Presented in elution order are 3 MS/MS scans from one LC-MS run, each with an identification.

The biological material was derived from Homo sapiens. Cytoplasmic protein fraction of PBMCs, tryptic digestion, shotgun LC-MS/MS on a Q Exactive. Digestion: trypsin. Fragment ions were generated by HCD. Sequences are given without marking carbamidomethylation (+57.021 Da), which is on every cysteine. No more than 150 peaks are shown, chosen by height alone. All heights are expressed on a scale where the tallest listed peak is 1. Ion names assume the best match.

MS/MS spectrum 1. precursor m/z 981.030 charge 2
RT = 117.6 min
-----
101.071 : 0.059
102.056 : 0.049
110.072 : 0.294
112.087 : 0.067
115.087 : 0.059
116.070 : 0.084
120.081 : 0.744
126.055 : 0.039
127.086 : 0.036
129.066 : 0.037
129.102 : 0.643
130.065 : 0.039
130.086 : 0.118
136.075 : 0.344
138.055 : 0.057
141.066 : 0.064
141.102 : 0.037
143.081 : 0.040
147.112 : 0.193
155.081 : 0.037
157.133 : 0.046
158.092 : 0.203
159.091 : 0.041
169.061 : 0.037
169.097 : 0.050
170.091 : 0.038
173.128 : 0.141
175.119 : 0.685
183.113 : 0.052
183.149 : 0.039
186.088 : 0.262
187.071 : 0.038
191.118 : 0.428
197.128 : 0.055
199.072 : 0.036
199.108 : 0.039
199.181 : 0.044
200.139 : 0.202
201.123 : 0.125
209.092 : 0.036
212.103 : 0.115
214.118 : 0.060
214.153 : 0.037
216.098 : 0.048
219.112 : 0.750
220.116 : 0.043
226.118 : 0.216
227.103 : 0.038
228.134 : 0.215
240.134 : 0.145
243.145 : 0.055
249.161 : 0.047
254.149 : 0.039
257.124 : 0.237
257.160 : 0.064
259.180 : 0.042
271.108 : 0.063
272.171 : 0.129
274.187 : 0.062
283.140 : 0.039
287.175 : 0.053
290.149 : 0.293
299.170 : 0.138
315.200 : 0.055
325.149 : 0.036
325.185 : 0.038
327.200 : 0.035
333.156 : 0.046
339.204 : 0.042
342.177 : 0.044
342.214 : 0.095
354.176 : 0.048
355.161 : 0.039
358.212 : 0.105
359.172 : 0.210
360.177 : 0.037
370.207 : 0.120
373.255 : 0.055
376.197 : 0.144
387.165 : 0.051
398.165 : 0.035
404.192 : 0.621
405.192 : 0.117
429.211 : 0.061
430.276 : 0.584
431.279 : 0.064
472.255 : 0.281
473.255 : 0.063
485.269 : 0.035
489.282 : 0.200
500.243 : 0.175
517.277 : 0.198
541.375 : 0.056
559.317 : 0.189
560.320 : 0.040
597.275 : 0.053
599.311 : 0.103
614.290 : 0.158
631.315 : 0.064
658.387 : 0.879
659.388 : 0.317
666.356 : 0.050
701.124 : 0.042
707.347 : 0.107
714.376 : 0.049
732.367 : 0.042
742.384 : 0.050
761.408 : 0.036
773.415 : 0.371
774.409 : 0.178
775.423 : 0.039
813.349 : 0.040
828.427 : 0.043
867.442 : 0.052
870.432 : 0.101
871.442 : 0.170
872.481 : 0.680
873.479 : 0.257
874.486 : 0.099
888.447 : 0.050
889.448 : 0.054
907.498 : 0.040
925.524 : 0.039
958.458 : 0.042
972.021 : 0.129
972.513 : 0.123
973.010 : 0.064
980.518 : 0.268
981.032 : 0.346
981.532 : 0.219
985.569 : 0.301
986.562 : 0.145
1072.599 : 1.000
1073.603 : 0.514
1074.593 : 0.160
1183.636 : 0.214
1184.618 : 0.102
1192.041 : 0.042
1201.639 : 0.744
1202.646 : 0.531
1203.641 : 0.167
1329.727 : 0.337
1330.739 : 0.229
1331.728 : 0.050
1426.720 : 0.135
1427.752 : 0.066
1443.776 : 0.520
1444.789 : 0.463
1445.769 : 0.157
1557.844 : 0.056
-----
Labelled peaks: {"1072.599": "y10", "658.387": "y6", "219.112": "b2", "120.081": "imm F", "1201.639": "y11", "175.119": "y1", "872.481": "y8", "404.192": "b4", "430.276": "y4", "1202.646": "y11 M+1", "1443.776": "y13", "1073.603": "y10 M+1", "1444.789": "y13 M+1", "191.118": "a2", "773.415": "y7", "1329.727": "y12", "659.388": "y6 M+1", "985.569": "y9", "290.149": "b3", "186.088": "int AN", "873.479": "y8 M+1", "257.124": "int AAN", "1330.739": "y12 M+1", "228.134": "int NI", "1183.636": "y11-H2O", "158.092": "y1-NH3", "200.139": "int NI-CO", "489.282": "a5", "517.277": "b5", "559.317": "y5", "1203.641": "y11 M+2", "614.290": "b6-NH3", "376.197": "a4", "173.128": "int SI-CO", "299.170": "int ANI", "972.021": "p-NH3 2+", "201.123": "int SI", "370.207": "int AANI", "405.192": "b4 M+1", "1184.618": "y11-NH3", "874.486": "y8 M+2", "112.087": "imm R-NH3", "257.160": "y2-NH3", "631.315": "b6", "431.279": "y4 M+1", "274.187": "y2", "115.087": "int AA-CO", "243.145": "int NK", "373.255": "y3", "183.113": "int SI-H2O", "387.165": "b4-NH3", "742.384": "b7-NH3", "102.056": "imm E", "342.177": "int NIN", "220.116": "b2 M+1", "958.458": "b9-NH3", "560.320": "y5 M+1", "143.081": "int AA", "187.071": "int EG", "169.061": "int EG-H2O", "485.269": "int INKE"}
Top candidate: FAANINKESIVDVEGVVR as its M+1 isotope
Match probability: 0.90
Mods: none | Chemical formula: C86H142N24O28 | Calculated mass: 1959.0425 Da | Precursor neutral mass: 1960.045 Da (M+1 peak)

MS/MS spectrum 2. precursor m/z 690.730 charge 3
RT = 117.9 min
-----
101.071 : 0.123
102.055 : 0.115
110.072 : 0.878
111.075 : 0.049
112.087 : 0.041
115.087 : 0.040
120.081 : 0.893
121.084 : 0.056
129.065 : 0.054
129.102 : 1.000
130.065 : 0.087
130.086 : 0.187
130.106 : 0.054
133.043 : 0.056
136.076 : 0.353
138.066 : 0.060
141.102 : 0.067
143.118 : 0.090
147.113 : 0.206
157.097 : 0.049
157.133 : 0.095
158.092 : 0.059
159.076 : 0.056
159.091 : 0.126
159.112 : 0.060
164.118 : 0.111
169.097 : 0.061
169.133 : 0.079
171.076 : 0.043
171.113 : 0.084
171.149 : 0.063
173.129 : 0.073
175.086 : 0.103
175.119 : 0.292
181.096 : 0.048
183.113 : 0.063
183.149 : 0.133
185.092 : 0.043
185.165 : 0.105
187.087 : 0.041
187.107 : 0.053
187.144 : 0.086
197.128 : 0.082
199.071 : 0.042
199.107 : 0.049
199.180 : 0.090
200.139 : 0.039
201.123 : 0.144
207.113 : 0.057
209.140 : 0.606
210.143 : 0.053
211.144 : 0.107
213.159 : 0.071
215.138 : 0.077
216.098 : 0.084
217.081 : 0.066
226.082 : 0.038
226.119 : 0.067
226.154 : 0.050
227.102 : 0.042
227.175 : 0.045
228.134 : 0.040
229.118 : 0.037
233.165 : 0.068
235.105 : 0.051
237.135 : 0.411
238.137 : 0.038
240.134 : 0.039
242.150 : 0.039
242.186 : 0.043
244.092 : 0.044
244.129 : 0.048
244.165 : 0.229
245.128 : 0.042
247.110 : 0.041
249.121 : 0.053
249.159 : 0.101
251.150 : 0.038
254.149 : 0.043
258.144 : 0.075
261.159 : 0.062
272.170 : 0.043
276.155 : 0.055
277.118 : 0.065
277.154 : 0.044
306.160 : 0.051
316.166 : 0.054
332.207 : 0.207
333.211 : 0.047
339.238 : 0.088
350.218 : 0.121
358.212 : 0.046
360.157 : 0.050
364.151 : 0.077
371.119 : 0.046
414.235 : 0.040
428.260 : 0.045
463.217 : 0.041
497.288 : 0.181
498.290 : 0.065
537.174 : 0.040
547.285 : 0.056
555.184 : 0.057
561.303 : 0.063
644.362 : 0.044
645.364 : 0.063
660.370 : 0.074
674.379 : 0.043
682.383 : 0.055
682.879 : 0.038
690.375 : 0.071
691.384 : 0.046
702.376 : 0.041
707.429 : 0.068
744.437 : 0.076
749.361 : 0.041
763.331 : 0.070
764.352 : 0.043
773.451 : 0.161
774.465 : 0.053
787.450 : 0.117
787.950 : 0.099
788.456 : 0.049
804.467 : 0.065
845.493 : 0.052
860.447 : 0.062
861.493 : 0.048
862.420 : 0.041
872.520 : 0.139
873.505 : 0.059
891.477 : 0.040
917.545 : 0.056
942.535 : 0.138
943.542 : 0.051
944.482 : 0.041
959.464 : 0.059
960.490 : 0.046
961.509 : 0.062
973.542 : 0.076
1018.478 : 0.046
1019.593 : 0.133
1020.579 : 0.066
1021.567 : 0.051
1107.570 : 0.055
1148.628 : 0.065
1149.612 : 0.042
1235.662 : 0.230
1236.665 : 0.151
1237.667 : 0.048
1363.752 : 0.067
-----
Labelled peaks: {"129.102": "y1-H2O", "120.081": "imm F", "110.072": "imm H", "209.140": "a2", "237.135": "b2", "1235.662": "y10", "332.207": "b3-H2O", "147.113": "y1", "130.086": "y1-NH3", "497.288": "b4", "773.451": "y6", "1236.665": "y10 M+1", "872.520": "y7", "183.149": "int PL-CO", "1019.593": "y8", "350.218": "b3", "787.450": "y13 2+", "102.055": "imm E", "211.144": "int PL", "185.165": "int VL-CO", "787.950": "y13 2+ M+1", "199.180": "int IL-CO", "339.238": "int PLK", "364.151": "int SEF", "258.144": "y2-H2O", "660.370": "y5", "213.159": "int VL", "233.165": "int LF-CO", "707.429": "b6", "1363.752": "y11", "217.081": "int SE", "1148.628": "y9", "277.118": "int EF", "498.290": "b4 M+1", "261.159": "int LF", "121.084": "imm F M+1", "547.285": "y4", "276.155": "y2", "682.383": "y11 2+", "130.106": "y1-H2O M+1", "249.121": "int EF-CO", "210.143": "a2 M+1", "788.456": "y13 2+ M+2", "111.075": "imm H M+1", "1237.667": "y10 M+2", "333.211": "b3-H2O M+1", "358.212": "int LFP", "227.175": "int IL", "242.186": "int LK", "245.128": "int FP", "199.071": "int SE-H2O", "112.087": "imm R-NH3", "187.087": "y3-H2O 2+", "463.217": "int SEFV", "682.879": "y11 2+ M+1", "238.137": "b2 M+1"}
Top candidate: HVLFPLKSEFVILRDEK
Match probability: 0.99
Mods: none | Chemical formula: C98H156N24O25 | Calculated mass: 2069.1673 Da | Precursor neutral mass: 2069.168 Da

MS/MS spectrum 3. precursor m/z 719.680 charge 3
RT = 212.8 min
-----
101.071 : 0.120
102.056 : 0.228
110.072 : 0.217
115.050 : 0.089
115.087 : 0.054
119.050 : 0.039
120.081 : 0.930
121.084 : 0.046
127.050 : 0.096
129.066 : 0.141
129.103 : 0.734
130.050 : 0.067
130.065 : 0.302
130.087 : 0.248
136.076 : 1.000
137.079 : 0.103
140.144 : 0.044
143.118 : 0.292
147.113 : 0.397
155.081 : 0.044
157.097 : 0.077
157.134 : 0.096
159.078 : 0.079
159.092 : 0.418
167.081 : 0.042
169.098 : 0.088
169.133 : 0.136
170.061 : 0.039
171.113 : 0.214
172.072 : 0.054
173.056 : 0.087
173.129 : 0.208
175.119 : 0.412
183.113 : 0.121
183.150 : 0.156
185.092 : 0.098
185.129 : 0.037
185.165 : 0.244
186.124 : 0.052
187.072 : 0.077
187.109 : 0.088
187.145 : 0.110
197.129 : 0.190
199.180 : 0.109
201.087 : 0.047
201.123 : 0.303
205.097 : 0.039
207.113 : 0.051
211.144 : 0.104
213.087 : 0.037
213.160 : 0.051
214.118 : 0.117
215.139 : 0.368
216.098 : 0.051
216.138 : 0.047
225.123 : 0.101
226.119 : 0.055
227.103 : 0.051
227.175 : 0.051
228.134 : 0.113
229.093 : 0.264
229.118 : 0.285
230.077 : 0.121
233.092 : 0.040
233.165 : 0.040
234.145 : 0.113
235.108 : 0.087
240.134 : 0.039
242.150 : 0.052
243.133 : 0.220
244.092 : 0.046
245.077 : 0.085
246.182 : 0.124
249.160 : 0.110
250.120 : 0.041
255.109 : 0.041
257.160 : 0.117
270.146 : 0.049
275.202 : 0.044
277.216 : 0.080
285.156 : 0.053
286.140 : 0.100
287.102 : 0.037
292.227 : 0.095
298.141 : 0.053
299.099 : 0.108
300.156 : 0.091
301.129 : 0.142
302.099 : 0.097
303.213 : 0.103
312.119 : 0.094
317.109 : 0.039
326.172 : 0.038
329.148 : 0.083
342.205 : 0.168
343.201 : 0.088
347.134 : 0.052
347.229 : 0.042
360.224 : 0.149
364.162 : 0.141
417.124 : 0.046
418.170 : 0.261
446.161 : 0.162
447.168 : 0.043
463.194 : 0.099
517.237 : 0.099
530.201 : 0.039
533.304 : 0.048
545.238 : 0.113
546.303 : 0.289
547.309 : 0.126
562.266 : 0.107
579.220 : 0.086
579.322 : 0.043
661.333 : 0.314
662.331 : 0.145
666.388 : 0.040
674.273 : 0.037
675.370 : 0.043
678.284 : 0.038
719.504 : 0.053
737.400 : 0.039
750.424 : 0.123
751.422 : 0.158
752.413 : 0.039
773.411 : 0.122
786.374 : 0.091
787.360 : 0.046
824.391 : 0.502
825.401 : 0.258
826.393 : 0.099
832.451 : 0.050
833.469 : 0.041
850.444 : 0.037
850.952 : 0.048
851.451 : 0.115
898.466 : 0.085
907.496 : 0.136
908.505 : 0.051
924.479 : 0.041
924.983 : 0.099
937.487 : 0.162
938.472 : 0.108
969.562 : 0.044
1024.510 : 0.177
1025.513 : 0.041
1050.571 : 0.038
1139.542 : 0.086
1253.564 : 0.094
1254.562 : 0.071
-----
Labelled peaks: {"136.076": "imm Y", "129.103": "y1-H2O", "824.391": "y6", "159.092": "imm W", "147.113": "y1", "661.333": "y5", "546.303": "y4", "229.093": "b3", "825.401": "y6 M+1", "130.087": "y1-NH3", "102.056": "imm E", "1024.510": "y8", "342.205": "int VEL", "446.161": "b5-NH3", "937.487": "y7", "360.224": "y3", "662.331": "y5 M+1", "547.309": "y4 M+1", "246.182": "y2", "545.238": "b6-NH3", "299.099": "int NDS-H2O", "562.266": "b6", "137.079": "imm Y M+1", "463.194": "b5", "1253.564": "y10", "300.156": "int AVE", "786.374": "b8-H2O", "115.050": "b2", "343.201": "y3-NH3", "1139.542": "y9", "579.220": "int YDWN", "329.148": "int VND", "1254.562": "y10 M+1", "787.360": "b8-NH3", "447.168": "b5-NH3 M+1", "1025.513": "y8 M+1", "317.109": "int NDS", "674.273": "b7-NH3"}
Top candidate: GGNYAVELVNDSLYDWNVK as its M+1 isotope
Match probability: 0.85
Other possibilities: something unlisted 0.15
Mods: none | Chemical formula: C97H142N24O32 | Calculated mass: 2155.0222 Da | Precursor neutral mass: 2156.018 Da (M+1 peak)